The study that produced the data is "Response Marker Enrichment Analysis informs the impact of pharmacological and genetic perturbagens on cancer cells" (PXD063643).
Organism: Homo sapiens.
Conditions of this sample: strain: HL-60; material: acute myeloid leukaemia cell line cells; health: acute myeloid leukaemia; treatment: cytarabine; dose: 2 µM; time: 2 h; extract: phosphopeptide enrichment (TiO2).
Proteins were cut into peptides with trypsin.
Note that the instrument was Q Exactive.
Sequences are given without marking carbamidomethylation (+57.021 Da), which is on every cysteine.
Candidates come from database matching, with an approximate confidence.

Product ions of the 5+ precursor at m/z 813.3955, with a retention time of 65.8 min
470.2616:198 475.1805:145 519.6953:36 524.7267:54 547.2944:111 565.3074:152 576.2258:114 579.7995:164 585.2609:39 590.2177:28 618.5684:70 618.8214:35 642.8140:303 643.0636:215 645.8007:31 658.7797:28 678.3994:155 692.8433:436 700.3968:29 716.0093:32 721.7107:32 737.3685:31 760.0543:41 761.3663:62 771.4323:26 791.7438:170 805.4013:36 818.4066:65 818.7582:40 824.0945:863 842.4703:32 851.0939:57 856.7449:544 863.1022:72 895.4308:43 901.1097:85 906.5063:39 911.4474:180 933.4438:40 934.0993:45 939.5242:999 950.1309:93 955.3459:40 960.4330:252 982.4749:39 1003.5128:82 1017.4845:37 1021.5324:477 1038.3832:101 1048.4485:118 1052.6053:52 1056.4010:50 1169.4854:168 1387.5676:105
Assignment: INHTVILDDPFDDPPDLLIPDRS[Phospho]PEPTREQLDSGR [very likely]
PTMs: phosphorylation on S23 | Chemical formula: C173H273N48O63P | Calculated mass: 4061.9372 Da | Precursor mass error: +1.0 ppm | Matched intensity: 38% | Bond coverage: 12 of 34 | Taxon: Homo sapiens | Precursor neutral mass: 4061.941 Da | Residues whose order the peaks leave open: I1-V5, L7-D8, P14-L17, P20-S23, P24-E25, P26-Q30, L31-R35
Identified fragments:
m/z 547.2944: y5
m/z 579.7995: y10^2
m/z 692.8433: y12^2
m/z 960.4330: y16^2
m/z 716.0093: y18^3
m/z 856.7449: y22^3
m/z 933.4438: y24^3
m/z 982.4749: y25^3
m/z 565.3074: b5
m/z 678.3994: b6
m/z 906.5063: b8
m/z 1021.5324: b9
m/z 805.4013: y14-H3PO4^2
m/z 911.4474: y16-H3PO4^2
m/z 1003.5128: b9-H2O
m/z 475.1805: internal DDPF